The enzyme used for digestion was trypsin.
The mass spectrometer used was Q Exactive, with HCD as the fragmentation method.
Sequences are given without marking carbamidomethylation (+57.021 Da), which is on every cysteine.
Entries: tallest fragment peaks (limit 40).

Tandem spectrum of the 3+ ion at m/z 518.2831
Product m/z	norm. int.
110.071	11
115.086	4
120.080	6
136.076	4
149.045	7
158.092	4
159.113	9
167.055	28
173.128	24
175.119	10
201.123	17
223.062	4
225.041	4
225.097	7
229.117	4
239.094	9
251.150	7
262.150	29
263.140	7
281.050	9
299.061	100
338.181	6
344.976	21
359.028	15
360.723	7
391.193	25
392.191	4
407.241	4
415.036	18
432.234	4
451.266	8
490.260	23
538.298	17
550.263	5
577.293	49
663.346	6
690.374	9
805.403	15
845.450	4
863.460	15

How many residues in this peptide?
The peptide has 14 residues.

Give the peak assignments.
110.071 immonium H | 158.092 y(1)-NH3 | 173.128 a(2) | 175.119 y(1) | 201.123 b(2) | 225.097 int. HS | 229.117 int. ID | 251.150 int. LH | 262.150 y(2) | 338.181 int. LHS | 391.193 y(3) | 432.234 b(8)++ | 451.266 b(4) | 490.260 y(4) | 538.298 b(5) | 577.293 y(5) | 690.374 y(6) | 805.403 y(7) | 845.450 b(8)-H2O | 863.460 b(8)

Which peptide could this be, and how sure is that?
1. SLLHSPIDLSVESR | high

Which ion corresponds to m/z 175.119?
Identity of m/z 175.119: y(1) - the last residue (R), charge 1+.

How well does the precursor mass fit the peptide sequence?
The calculated m/z comes out at 518.2825, for an error of +1.2 ppm.

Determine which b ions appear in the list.
b2, b4, b5 and b8.

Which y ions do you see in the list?
y1, y2, y3, y4, y5, y6 and y7.